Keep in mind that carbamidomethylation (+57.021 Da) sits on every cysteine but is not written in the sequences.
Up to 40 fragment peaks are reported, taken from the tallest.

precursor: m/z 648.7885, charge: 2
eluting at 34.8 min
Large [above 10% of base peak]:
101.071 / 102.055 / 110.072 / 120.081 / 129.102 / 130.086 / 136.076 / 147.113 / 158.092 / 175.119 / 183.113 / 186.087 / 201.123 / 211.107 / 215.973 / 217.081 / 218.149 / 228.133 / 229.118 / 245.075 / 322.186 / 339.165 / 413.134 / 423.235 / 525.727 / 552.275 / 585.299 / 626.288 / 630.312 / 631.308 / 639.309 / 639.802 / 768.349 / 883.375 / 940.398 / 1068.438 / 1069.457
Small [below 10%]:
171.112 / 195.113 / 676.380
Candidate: EVQGN(deam)ESETFR [0.99]
Precursor error: -0.4 ppm
Intensity explained: 60%
Backbone bonds with an ion: 9 of 10
Species: Mus musculus
Precursor neutral mass: 1295.562 Da
Peaks accounted for:
- 101.071: imm. Q
- 102.055: a1
- 120.081: imm. F
- 158.092: y1-NH3
- 175.119: y1
- 186.087: int QG
- 201.123: a2
- 211.107: b2-H2O
- 217.081: int ES
- 228.133: int VQ
- 229.118: b2
- 245.075: int N(deam)E
- 322.186: y2
- 339.165: b3-H2O
- 423.235: y3
- 525.727: y9-H2O++
- 552.275: y4
- 639.309: y5
- 768.349: y6
- 883.375: y7
- 940.398: y8

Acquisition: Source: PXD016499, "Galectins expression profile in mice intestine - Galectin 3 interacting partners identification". Source organism: Mus musculus. Conditions of this sample: strain: C57BL/6; material: jejunum enterocytes. Digestion: trypsin. Fragmentation used: HCD.